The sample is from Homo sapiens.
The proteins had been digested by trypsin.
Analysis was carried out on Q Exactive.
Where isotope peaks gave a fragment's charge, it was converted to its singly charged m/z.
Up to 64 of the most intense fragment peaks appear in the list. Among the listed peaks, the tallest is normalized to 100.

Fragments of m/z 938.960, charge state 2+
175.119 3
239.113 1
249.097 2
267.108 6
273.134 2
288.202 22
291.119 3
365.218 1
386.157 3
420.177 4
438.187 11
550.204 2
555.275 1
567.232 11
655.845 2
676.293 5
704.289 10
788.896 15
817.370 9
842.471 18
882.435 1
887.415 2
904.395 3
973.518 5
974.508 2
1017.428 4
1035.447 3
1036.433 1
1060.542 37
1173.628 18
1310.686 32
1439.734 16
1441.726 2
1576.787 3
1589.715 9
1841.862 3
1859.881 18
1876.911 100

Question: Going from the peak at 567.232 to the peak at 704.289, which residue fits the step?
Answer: Difference 137.057, in line with histidine (H) (residue mass 137.059).

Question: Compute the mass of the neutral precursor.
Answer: 1875.905 Da. Working: subtract the proton mass 1.00728 from the m/z, then multiply by 2.

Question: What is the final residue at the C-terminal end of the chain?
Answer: It is arginine (R).

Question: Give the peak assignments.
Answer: 175.119 y1 +R, 288.202 y2 +L, 842.471 y7, 973.518 y8 +M, 1060.542 y9 +S, 1173.628 y10 +I, 1310.686 y11 +H, 655.845 y11^2, 1439.734 y12 +E, 1576.787 y13 +H, 788.896 y13^2, 438.187 b3 +NWH, 567.232 b4 +E, 704.289 b5 +H, 817.370 b6 +I, 1035.447 b8 +SM, 1589.715 b13, 420.177 b3-H2O, 550.204 b4-NH3, 1017.428 b8-H2O, 273.134 a2, 676.293 a5, 1876.911 p, 239.113 int. HE-CO, 249.097 int. HE-H2O, 267.108 int. HE, 555.275 int. PLQTD

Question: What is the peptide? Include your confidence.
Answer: NWHEHISMPLQTDLR - very strong, 99%

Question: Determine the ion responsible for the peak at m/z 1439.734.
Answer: m/z 1439.734 is due to y12, that is, the last 12 residues (EHISMPLQTDLR), charge 1+.

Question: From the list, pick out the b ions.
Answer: b3, b4, b5, b6, b8 and b13.